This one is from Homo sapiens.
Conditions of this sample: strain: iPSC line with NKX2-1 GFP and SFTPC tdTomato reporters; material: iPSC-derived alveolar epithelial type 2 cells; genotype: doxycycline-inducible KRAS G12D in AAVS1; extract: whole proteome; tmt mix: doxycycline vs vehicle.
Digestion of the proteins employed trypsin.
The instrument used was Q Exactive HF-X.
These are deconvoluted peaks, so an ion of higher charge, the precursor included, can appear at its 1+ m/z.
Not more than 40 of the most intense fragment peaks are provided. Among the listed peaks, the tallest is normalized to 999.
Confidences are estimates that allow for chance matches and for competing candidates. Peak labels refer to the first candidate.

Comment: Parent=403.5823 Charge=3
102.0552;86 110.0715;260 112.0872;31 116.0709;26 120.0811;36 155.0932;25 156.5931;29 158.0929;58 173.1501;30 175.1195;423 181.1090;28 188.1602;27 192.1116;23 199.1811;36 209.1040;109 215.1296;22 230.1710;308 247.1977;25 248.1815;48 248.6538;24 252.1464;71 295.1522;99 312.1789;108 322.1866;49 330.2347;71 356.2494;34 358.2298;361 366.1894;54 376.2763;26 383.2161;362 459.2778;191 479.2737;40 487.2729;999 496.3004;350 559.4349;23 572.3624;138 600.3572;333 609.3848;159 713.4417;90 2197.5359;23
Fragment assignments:
- y1 +R, 175.1195
- y2 +H, 312.1789
- y2^2, 156.5931
- y3 +A, 383.2161
- y3^2, 192.1116
- y4 +L, 496.3004
- y4^2, 248.6538
- y5 +L, 609.3848
- b1 +[+229.1629]-Q, 358.2298
- b2 +E, 487.2729
- b3 +I, 600.3572
- b4 +L, 713.4417
- y1-NH3, 158.0929
- y2-NH3, 295.1522
- y3-NH3, 366.1894
- y4-NH3, 479.2737
- a1, 330.2347
- a2, 459.2778
- a3, 572.3624
- int(AH-CO), 181.1090
- int(AH), 209.1040
- int(LAH), 322.1866
- imm(E), 102.0552
- imm(H), 110.0715
- imm(R-NH3), 112.0872
- intact tag, 230.1710
Candidate: [+229.1629]-QEILLAHR (secure)
Mods: a TMT 6/10/11-plex tag on the N-terminus
Error: +0.9 ppm
Explained intensity: 91%
Species: Homo sapiens
Measured neutral mass: 1207.725 Da
Stretches of unproven order: none